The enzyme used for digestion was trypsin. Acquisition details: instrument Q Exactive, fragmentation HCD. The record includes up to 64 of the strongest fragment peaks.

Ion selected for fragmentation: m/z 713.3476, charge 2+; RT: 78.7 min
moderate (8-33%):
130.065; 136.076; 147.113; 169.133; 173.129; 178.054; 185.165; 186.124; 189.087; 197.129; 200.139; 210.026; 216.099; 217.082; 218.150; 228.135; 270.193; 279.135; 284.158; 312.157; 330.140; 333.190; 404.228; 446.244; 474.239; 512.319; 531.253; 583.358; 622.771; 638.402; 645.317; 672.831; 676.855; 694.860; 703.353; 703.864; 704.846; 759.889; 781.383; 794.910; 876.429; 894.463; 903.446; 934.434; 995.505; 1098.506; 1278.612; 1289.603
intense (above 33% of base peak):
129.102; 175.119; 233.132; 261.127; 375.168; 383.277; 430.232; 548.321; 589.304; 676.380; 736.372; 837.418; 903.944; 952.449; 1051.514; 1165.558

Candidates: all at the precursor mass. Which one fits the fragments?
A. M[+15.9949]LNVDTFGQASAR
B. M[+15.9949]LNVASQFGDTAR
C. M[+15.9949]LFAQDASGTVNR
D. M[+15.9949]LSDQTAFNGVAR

M[+15.9949]LNVDTFGQASAR (A). The b and y ion matches total 12 for A, 7 for B, 4 for C and 3 for D.

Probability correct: 99%
Ion assignments: 175.119 (y1+), 197.129 (b2-CH4SO+), 233.132 (a2+), 261.127 (b2+), 333.190 (y3+), 375.168 (b3+), 404.228 (y4+), 446.244 (a4+), 474.239 (b4+), 589.304 (y6+), 736.372 (y7+), 837.418 (y8+), 934.434 (y9-H2O+), 952.449 (y9+), 1051.514 (y10+), 1165.558 (y11+)